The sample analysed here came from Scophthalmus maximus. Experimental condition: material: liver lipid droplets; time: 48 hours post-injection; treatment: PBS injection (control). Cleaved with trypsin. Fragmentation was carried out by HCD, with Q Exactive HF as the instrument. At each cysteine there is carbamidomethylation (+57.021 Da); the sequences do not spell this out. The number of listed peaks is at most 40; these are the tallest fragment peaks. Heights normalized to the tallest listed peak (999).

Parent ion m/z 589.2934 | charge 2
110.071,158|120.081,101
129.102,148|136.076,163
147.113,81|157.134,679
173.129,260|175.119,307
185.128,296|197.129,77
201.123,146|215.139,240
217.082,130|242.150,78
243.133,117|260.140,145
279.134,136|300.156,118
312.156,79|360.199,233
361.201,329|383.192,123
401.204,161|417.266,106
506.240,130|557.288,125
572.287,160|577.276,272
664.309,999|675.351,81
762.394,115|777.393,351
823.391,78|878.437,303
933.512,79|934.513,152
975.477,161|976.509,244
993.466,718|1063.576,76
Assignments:
m/z 157.134: a2
m/z 173.129: int LS-CO
m/z 175.119: y1
m/z 185.128: b2
m/z 197.129: int TL-H2O
m/z 201.123: int LS
m/z 215.139: int TL
m/z 217.082: int DT
m/z 300.156: b3
m/z 383.192: b4-H2O
m/z 401.204: b4
m/z 506.240: y4
m/z 577.276: y5
m/z 664.309: y6
m/z 777.393: y7
m/z 878.437: y8
m/z 993.466: y9
Hits:
1. ALDTLSAMAER: 90%
PTMs: none
Formula: C48H84N14O18S
Calculated monoisotopic mass: 1176.5809 Da
Intensity explained: 63%
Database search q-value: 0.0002
Observed mass: 1176.572 Da
Residues whose order the peaks leave open: A1-L2, M8-E10